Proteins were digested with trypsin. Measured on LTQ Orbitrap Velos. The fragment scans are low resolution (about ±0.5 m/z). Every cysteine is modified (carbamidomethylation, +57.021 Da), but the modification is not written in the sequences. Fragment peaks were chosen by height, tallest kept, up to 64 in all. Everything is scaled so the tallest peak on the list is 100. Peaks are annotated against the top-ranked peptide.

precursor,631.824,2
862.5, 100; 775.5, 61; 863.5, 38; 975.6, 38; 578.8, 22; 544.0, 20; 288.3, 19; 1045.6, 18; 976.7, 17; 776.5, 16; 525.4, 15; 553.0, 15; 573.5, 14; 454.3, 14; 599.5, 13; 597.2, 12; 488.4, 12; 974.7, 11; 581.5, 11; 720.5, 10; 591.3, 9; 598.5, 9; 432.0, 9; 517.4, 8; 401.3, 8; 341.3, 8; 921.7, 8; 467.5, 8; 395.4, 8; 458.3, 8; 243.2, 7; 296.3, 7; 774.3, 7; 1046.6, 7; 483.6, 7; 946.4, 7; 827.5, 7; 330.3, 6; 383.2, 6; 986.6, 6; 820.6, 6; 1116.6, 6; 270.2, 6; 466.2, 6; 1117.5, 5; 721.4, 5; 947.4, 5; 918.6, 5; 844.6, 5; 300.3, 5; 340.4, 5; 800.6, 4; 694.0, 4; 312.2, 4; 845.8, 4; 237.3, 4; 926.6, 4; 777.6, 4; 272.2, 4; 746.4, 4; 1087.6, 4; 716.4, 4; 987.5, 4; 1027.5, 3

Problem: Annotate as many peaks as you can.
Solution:
454.3  y4+
525.4  y5+ +A
775.5  y7+ +YS
862.5  y8+ +S
432.0  y8++
975.6  y9+ +L
553.0  y10++ +E
581.5  y11++ +G
288.3  b3+ +TGE
401.3  b4+ +L
946.4  b9+
1045.6  b10+ +V
1116.6  b11+ +A
300.3  y3-NH3+
1087.6  y10-NH3+
544.0  y10-H2O++
270.2  b3-H2O+
383.2  b4-H2O+
720.5  b7-H2O+
1027.5  b10-H2O+
488.4  b5+ or y9++
721.4  b7-H2O+ 13C
776.5  y7+ 13C
863.5  y8+ 13C
947.4  b9+ 13C
976.7  y9+ 13C
1046.6  b10+ 13C
1117.5  b11+ 13C

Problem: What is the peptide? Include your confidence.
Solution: TGELSYSAHVAK
Confidence: confident, 99%

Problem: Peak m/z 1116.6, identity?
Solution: The identity of the m/z 1116.6 peak is b11+: the first 11 residues (TGELSYSAHVA), charge 1+.